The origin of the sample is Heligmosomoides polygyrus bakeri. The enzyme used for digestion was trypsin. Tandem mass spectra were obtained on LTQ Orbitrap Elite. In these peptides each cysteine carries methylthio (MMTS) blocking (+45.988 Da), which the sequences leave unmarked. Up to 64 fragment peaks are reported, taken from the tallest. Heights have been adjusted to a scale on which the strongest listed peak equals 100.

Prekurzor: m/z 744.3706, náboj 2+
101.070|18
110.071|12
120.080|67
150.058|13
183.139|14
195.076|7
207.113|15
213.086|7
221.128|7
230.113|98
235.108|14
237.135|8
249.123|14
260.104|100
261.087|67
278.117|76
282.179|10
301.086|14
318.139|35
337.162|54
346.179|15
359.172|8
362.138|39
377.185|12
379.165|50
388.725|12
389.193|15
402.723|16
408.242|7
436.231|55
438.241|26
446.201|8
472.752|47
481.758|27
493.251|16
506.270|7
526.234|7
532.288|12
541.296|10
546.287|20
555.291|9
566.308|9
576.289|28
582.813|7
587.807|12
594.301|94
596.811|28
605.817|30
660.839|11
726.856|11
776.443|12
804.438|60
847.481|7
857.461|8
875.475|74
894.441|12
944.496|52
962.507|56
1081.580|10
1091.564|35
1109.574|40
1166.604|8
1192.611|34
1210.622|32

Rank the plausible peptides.
1. AQHVGTPIASFTQM [99%]

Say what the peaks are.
{"int(TQ)": 230.113, "b6": 594.301, "y2": 278.117, "b9": 875.475, "immonium F": 120.080, "y2-17": 261.087, "b8": 804.438, "b10": 962.507, "b4": 436.231, "b3": 337.162, "b10-18": 944.496, "y3": 379.165, "b10-18^2": 472.752, "b11": 1109.574, "y3-17": 362.138, "b11-18": 1091.564, "b12-18": 1192.611, "b12": 1210.622, "b12^2": 605.817, "b6-18": 576.289, "b12-18^2": 596.811, "b10^2": 481.758, "b9^2": 438.241, "b11-18^2": 546.287, "immonium Q": 101.070, "b5": 493.251, "b8^2": 402.723, "b7^2": 346.179, "int(SF-28)": 207.113, "int(FT)": 249.123, "int(SF)": 235.108, "y1": 150.058, "int(FTQ)": 377.185, "immonium H": 110.071, "a8": 776.443, "y8": 894.441, "b13-18^2": 660.839, "a11": 1081.580, "int(PIA)": 282.179, "a6": 566.308, "b11^2": 555.291, "b9-18": 857.461, "int(HV)": 237.135, "int(FTQ-18)": 359.172, "y4": 526.234, "a9": 847.481, "int(FT-28)": 221.128}

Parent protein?
Venom allergen/ancylostoma secreted protein-like 1 isoform 1 (G4XWW3), residues 398 to 411; it is shared, with other genes numbering 3.

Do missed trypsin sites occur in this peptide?
Count: 0.

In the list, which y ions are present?
y1, y2, y3, y4 and y8.

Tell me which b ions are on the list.
b3, b4, b5, b6, b7, b8, b9, b10, b11 and b12.